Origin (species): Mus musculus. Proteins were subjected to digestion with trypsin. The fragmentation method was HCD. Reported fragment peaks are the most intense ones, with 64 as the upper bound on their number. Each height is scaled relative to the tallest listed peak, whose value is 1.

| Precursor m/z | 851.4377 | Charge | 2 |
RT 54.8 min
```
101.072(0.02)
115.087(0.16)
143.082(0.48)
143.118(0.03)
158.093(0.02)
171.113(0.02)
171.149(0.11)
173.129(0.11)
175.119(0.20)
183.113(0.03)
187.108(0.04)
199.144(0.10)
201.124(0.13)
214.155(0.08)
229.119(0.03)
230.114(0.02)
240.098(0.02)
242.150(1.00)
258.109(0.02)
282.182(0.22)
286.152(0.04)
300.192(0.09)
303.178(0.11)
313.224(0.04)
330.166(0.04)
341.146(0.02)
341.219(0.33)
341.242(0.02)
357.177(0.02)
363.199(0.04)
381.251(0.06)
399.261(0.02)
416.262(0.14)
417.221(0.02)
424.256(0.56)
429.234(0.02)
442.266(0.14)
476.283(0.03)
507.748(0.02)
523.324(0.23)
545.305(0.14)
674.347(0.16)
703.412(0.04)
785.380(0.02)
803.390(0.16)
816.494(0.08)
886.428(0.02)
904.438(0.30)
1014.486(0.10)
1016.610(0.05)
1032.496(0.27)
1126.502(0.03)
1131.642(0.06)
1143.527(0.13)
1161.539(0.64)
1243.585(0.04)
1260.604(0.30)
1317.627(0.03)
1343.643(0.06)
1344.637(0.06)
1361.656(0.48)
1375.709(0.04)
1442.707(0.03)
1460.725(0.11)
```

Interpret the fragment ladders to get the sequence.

Precursor record: m/z 851.4377 | charge 2+ | neutral mass 1700.861 Da.

Here is the y series, read from the C-terminus and starting from water plus a proton (19.018):
y1 175.119: +156.101 = R
y2 303.178: +128.059 = Q
y3 416.262: +113.084 = L/I
y4 545.305: +129.043 = E
y5 674.347: +129.042 = E
y6 803.390: +129.043 = E
y7 904.438: +101.048 = T
y8 1032.496: +128.058 = Q
y9 1161.539: +129.043 = E
y10 1260.604: +99.065 = V
y11 1361.656: +101.052 = T
y12 1460.725: +99.069 = V
Intact peptide (MH+) less the final y ion: 241.14 = a gap, perhaps L/I + Q

b ladder as read from the N-terminus, with a proton (1.007) as the base:
b? 143.082: +142.075 = a gap consistent with A + A
b? 242.150: +99.068 = V
b? 341.219: +99.069 = V
b? 442.266: +101.047 = T

These singly charged ions give only part of the sequence: [142.075]VVTVEQTEEELQR. Leu and Ile weigh the same, so both are written L.

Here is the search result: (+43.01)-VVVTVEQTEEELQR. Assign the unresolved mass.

142.075 Da is (+43.01)-V, whose residues add up to 142.074.
Calculated mass 1700.858 Da; observed 1700.861 Da.

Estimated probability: 90%
Labelled peaks:
101.072,immonium Q
115.087,a1
143.082,b1
158.093,y1-NH3
171.149,int(VV-CO)
173.129,int(VT-CO)
175.119,y1
183.113,int(VT-H2O)
199.144,int(VV)
201.124,int(VT)
214.155,a2
229.119,int(VE)
230.114,int(QT)
240.098,int(EQ-H2O)
242.150,b2
258.109,int(EQ)
282.182,int(VVT-H2O)
286.152,y2-NH3
300.192,int(VVT)
303.178,y2
313.224,a3
330.166,int(TVE)
341.219,b3
357.177,int(VEQ)
399.261,int(VVTV)
416.262,y3
424.256,b4-H2O
429.234,int(VTVE)
442.266,b4
507.748,y8-H2O++
523.324,b5-H2O
545.305,y4
674.347,y5
785.380,y6-H2O
803.390,y6
886.428,y7-H2O
904.438,y7
1014.486,y8-H2O
1032.496,y8
1143.527,y9-H2O
1161.539,y9
1243.585,y10-NH3
1260.604,y10
1343.643,y11-H2O
1344.637,y11-NH3
1361.656,y11
1442.707,y12-H2O
1460.725,y12